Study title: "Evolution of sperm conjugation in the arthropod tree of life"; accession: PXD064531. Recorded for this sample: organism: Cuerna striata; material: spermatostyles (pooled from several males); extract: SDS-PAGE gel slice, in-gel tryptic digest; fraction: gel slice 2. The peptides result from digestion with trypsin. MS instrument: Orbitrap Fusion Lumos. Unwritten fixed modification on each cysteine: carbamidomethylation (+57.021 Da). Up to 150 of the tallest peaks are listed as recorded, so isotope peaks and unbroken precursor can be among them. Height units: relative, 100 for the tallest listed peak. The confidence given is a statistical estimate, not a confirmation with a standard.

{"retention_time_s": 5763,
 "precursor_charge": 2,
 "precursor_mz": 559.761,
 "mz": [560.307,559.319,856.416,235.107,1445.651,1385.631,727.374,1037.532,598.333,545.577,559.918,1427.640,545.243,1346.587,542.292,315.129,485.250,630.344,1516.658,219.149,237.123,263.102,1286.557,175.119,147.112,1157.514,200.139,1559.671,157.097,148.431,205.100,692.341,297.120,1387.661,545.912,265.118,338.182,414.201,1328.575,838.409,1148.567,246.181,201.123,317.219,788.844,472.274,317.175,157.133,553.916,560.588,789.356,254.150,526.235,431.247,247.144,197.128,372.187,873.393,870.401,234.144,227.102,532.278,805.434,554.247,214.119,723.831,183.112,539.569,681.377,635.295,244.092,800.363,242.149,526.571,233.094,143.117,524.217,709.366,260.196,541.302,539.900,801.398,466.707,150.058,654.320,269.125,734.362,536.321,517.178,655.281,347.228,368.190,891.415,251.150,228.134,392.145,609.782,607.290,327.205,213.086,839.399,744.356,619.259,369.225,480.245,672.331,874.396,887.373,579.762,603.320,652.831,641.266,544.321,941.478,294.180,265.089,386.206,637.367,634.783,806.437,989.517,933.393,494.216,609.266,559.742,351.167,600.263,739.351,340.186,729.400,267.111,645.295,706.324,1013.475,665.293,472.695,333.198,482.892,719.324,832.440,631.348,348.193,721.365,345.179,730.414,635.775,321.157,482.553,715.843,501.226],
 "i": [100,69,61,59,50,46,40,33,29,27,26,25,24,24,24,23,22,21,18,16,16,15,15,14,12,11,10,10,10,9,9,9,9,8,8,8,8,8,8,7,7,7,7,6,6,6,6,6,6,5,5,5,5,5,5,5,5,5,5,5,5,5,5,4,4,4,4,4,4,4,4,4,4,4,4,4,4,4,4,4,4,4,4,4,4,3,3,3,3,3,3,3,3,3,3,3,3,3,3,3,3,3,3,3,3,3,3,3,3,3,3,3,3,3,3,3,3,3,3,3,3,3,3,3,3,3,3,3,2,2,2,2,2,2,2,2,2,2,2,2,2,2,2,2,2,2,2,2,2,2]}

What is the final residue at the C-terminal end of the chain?
Arginine [R].

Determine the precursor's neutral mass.
1117.507 Da; that is (m/z − 1.00728) times 2.

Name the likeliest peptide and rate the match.
  DFEELFYR - near certain, 99%

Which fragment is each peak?
175.119 = y(1), 338.182 = y(2), 485.250 = y(3), 598.333 = y(4), 727.374 = y(5), 856.416 = y(6), 263.102 = b(2), 392.145 = b(3), 321.157 = y(2)-NH3, 709.366 = y(5)-H2O, 838.409 = y(6)-H2O, 839.399 = y(6)-NH3, 235.107 = a(2)

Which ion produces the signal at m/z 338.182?
The ion observed at m/z 338.182 is y(2). It represents the last 2 residues (YR), charge 1+.